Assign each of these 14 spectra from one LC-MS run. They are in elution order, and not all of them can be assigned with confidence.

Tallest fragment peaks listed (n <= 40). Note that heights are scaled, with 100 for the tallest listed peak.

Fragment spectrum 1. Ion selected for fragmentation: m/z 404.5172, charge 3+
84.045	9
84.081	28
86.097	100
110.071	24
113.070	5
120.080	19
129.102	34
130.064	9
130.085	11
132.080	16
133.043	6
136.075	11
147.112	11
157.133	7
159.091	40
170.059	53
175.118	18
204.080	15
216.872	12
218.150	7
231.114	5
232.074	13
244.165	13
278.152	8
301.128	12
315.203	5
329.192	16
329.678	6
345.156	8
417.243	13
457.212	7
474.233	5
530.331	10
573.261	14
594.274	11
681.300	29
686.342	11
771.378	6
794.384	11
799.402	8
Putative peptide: WC[+57.0215]ALSHH[+15.9949]ER
Match confidence: 70%
Fragment annotation: 84.05 imm(E-H2O), 86.10 imm(L/I), 110.07 imm(H), 133.04 imm(C(cam)), 159.09 imm(W), 175.12 y1, 345.16 int(C[+57.0215]AL), 457.21 y3, 594.27 y4, 681.30 y5, 794.38 y6

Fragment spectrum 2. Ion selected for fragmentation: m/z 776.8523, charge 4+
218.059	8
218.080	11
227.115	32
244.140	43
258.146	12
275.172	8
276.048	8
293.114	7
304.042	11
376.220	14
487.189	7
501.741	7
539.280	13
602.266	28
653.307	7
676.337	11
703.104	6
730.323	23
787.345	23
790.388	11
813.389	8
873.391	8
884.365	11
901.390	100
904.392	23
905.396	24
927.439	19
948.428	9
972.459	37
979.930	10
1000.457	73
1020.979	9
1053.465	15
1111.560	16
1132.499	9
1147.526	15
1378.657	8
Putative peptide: [+43.0058]-SRWQEGNVFSC[+57.0215]SVM[+15.9949]HEALHNHYTQK
Match confidence: 65%
Fragment annotation: 258.15 y2-NH3, 275.17 y2, 376.22 y3, 539.28 y4, 676.34 y5, 730.32 b5, 787.35 b6, 790.39 y6, 873.39 a7, 884.37 b7-NH3, 901.39 b7, 927.44 y7, 972.46 a8, 1000.46 b8, 1111.56 y9, 1147.53 b9

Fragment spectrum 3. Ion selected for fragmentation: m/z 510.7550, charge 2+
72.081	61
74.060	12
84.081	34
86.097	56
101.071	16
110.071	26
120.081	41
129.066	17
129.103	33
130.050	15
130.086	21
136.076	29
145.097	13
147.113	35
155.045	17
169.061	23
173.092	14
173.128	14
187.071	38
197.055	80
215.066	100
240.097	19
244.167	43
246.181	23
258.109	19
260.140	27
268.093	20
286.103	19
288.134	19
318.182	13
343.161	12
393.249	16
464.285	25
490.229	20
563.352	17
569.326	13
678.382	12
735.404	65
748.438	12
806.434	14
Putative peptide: [+42.0106]-DGAGDVAFVK
Match confidence: 75%
Fragment annotation: 72.08 imm(V), 84.08 imm(K-NH3), 101.07 int(GA-CO), 120.08 imm(F), 129.07 int(GA), 129.10 y1-H2O, 130.05 a1, 130.09 y1-NH3, 147.11 y1, 187.07 a2, 197.06 b2-H2O, 215.07 b2, 246.18 y2, 258.11 a3, 268.09 b3-H2O, 286.10 b3, 318.18 int(VAF), 343.16 int(AGDV), 393.25 y3, 464.29 y4, 563.35 y5, 678.38 y6, 735.40 y7, 806.43 y8

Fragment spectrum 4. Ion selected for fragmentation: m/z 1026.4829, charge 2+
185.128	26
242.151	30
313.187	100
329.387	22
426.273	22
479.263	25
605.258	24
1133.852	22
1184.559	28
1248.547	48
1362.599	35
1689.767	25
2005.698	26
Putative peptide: AIQLTYNPDESSKPNM[+15.9949]ID
Match confidence: 85%
Backbone bonds with an ion: 6 of 17 | Termini: one end was not made by the enzyme
Fragment annotation: 185.13 b2, 242.15 int(IQ), 313.19 b3, 426.27 b4, 605.26 y5, 1248.55 y11, 1362.60 y12

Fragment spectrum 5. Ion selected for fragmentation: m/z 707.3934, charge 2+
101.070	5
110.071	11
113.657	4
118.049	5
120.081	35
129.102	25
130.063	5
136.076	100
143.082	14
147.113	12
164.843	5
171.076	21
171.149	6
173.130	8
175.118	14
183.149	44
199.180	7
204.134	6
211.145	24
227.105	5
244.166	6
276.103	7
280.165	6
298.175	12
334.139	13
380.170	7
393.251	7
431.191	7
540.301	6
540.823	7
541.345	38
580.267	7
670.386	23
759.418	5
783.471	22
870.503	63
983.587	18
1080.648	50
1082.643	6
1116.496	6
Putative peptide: [+42.0106]-GAYPLSIEPIGVR
Match confidence: 85%
Backbone bonds with an ion: 8 of 12
Fragment annotation: 136.08 imm(Y), 143.08 a2, 171.08 b2, 175.12 y1, 183.15 int(PL-CO), 211.15 int(PL), 280.17 int(PLS-H2O), 298.18 int(PLS), 334.14 b3, 431.19 b4, 540.30 int(PLSIE), 540.82 y10++, 541.35 y5, 670.39 y6, 783.47 y7, 870.50 y8, 983.59 y9, 1080.65 y10

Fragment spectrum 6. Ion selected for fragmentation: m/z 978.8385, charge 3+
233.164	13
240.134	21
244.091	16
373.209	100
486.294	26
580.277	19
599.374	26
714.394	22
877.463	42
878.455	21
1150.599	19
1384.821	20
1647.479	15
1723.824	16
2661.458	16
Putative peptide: AVDQSVLLM[+15.9949]KPDAELSASSVYN[+0.9840]LLPEK
Match confidence: 55%
Fragment annotation: 244.09 int(DQ), 373.21 y3, 486.29 y4, 599.37 y5, 714.39 y6, 877.46 y7, 1150.60 y10

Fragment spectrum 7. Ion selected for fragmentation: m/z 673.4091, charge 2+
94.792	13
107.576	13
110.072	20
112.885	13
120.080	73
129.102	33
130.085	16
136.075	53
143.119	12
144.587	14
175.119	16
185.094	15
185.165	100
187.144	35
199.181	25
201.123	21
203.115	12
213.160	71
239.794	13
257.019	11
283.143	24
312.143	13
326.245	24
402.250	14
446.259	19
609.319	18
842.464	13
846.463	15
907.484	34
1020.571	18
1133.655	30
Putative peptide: LVLLNAIYLS[+27.9949]AK
Match confidence: 40%
Fragment annotation: 129.10 y1-H2O, 130.09 y1-NH3, 136.08 imm(Y), 185.17 a2, 201.12 y2-NH3, 213.16 b2, 326.25 b3, 446.26 y4, 609.32 y5, 907.48 y8, 1020.57 y9, 1133.66 y10

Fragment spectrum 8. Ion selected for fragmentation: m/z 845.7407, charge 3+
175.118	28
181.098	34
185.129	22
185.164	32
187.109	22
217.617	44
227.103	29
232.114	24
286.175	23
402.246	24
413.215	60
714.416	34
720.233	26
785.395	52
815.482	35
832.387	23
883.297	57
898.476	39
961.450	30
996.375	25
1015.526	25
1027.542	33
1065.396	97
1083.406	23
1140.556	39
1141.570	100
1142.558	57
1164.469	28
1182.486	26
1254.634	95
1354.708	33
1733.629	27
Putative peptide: M[+15.9949]PC[+57.0215]AEDYLSVVLNQ[+0.9840]LC[+57.0215]VLHEK
Match confidence: 60%
Other possibilities: M[+15.9949]PC[+57.0215]AEDYLSVVLN[+0.9840]QLC[+57.0215]VLHEK (30%)
Positional isomers that this scan does not fully resolve.
Fragment annotation, taking the likeliest candidate: 181.10 b2-CH4SO, 187.11 int(SV), 286.18 int(SVV), 413.22 y3, 720.23 b6, 785.40 y6, 883.30 b7, 898.48 y7, 996.38 b8, 1027.54 y8, 1065.40 b9-H2O, 1083.41 b9, 1141.57 y9, 1164.47 b10-H2O, 1182.49 b10, 1254.63 y10

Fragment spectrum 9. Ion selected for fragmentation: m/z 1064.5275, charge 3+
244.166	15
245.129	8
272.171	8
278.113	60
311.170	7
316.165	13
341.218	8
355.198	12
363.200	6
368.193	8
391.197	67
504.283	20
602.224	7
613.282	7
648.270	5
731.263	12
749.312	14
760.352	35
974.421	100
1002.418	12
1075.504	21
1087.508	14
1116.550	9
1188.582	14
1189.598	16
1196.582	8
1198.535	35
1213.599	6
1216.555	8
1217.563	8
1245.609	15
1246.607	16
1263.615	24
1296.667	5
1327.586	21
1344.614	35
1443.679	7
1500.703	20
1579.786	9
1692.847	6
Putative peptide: YNILPEKEEFPFALGVQT[+27.9949]LPQTC[+57.0215]DEPK
Match confidence: 90%
Backbone bonds with an ion: 14 of 26
Fragment annotation: 244.17 y2, 245.13 int(FP), 278.11 b2, 316.17 int(PFA), 341.22 int(NIL), 355.20 y3-H2O, 363.20 a3, 391.20 b3, 504.28 b4, 602.22 int(PQTC[+57.0215]D), 613.28 int(PEKEE), 648.27 y5, 731.26 int(PQTC[+57.0215]DE), 749.31 y6, 760.35 int(PEKEEF), 974.42 y8, 1087.51 y9, 1116.55 b9, 1198.54 y10-H2O, 1213.60 b21-NH3++, 1216.56 y10, 1217.56 y10 13C, 1245.61 b10-H2O, 1246.61 b10-NH3, 1263.62 b10, 1327.59 y11-NH3, 1344.61 y11, 1443.68 y12, 1500.70 y13

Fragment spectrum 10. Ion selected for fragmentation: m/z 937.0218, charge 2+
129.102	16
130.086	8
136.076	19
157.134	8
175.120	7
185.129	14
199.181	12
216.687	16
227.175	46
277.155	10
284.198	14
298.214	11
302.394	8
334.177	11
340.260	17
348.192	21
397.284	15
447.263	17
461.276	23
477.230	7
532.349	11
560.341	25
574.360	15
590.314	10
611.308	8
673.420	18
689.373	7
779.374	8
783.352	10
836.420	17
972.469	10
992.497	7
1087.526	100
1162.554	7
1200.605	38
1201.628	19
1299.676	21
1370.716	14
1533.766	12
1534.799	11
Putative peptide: LLIYAVLPT[+27.9949]GDVIGDSAK
Match confidence: 85%
Backbone bonds with an ion: 8 of 17
Fragment annotation: 129.10 y1-H2O, 130.09 y1-NH3, 136.08 imm(Y), 199.18 a2, 227.18 b2, 277.16 int(IY), 284.20 int(AVL), 334.18 int(YAV), 340.26 b3, 348.19 int(IYA), 447.26 int(IYAV), 461.28 int(LIYA), 477.23 y5, 574.36 b5, 590.31 y6, 972.47 y10-H2O, 1087.53 y11, 1200.61 y12, 1299.68 y13, 1370.72 y14, 1533.77 y15

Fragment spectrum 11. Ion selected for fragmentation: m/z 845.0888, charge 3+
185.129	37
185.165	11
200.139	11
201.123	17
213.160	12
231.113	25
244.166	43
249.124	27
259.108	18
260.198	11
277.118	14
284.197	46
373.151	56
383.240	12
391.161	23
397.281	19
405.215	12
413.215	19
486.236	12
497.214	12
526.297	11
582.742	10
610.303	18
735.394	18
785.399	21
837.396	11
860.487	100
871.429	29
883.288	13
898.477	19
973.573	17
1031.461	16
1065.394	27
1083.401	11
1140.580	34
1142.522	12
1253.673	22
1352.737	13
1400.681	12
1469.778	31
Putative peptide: EFNLQN[+0.9840]M[+15.9949]GLPDFHIPENLFLK
Match confidence: 45%
Other possibilities: EFNLQNM[+15.9949]GLPDFHIPENLFLK isolated at M+1 (20%); EFNLQ[+0.9840]NM[+15.9949]GLPDFHIPENLFLK (20%)
Fragment annotation, taking the likeliest candidate: 249.12 a2, 259.11 b2-H2O, 260.20 y2, 277.12 b2, 373.15 b3-H2O, 391.16 b3, 486.24 b4-H2O, 497.21 int(PDFH), 610.30 int(PDFHI), 735.39 y12++, 860.49 y7, 973.57 y8, 1469.78 y12

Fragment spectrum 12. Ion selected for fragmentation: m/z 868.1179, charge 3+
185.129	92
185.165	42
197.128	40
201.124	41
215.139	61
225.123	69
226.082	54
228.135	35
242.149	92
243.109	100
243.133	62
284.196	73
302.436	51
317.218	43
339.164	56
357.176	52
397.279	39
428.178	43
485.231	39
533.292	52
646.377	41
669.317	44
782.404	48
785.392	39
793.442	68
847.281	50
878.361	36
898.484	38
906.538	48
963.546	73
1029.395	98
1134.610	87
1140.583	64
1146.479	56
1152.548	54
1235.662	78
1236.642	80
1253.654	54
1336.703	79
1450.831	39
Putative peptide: [+27.9949]-TLNQPDSQLQLTTGNGLFLSEGLK
Match confidence: 65%
Other possibilities: T[+27.9949]LNQPDSQLQLTTGNGLFLSEGLK (20%)
Positional isomers that this scan does not fully resolve.
Fragment annotation, taking the likeliest candidate: 215.14 a2, 225.12 b2-H2O, 243.13 b2, 317.22 y3, 339.16 b3-H2O, 357.18 b3, 428.18 int(QPDS), 485.23 b4, 533.29 y5, 646.38 y6, 669.32 int(PDSQLQ), 793.44 y7, 963.55 y9, 1134.61 y11, 1235.66 y12, 1336.70 y13

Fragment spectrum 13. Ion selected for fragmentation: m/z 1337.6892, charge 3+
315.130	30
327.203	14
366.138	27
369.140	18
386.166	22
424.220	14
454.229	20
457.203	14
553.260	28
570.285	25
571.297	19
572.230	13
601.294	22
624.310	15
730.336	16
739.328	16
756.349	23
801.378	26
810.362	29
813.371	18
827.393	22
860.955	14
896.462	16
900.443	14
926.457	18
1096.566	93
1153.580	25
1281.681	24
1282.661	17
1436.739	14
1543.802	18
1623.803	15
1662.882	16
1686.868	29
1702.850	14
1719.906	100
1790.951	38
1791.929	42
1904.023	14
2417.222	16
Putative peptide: AIAANEADAVTLDAGLVYDAYLAPNNLK[+57.0215]PVVAEFYGSK
Match confidence: 40%
Fragment annotation: 315.13 int(ANE), 327.20 b4, 386.17 int(AANE), 424.22 b5-NH3, 454.23 y4, 553.26 b6-NH3, 570.29 b6, 601.29 y5, 730.34 y6, 739.33 b8-NH3, 756.35 b8, 801.38 y7, 810.36 b9-NH3, 827.39 b9, 900.44 y8, 926.46 b10, 1096.57 y10, 1281.68 y11, 1719.91 y15, 1790.95 y16, 1904.02 y17

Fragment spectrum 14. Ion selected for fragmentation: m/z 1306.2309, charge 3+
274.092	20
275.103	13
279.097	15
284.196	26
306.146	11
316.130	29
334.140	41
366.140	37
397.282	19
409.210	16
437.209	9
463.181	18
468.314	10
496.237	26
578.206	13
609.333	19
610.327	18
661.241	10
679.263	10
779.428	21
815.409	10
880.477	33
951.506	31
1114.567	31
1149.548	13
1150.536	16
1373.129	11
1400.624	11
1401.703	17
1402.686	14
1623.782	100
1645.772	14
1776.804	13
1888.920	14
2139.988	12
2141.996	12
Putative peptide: [+42.0106]-YQEDTC[+57.0215]YGDAGSAFAVHDLEEDTWYATGILSFDK
Match confidence: 40%
Fragment annotation: 284.20 int(GIL), 306.15 a2, 316.13 b2-H2O, 334.14 b2, 409.21 y3, 463.18 b3, 496.24 y4, 578.21 b4, 609.33 y5, 661.24 b5-H2O, 679.26 b5, 779.43 y7, 880.48 y8, 951.51 y9, 1114.57 y10, 1401.70 y12, 1645.77 y14, 2139.99 y18

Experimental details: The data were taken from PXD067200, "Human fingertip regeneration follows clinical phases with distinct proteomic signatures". The sample under study is from Homo sapiens. Wound fluid proteins separated by gel; gel regions excised, reduced, alkylated, in-gel trypsin digested; retention time peptide standards spiked; nano-LC with trap column, 90 min gradient; Q Exactive HF data-dependent acquisition, label-free. Recorded for this sample: material: wound fluid; clinical group: fingertip amputation wound; treatment: silicone finger cap. The peptides come from proteins digested with trypsin. These spectra were measured on Q Exactive HF.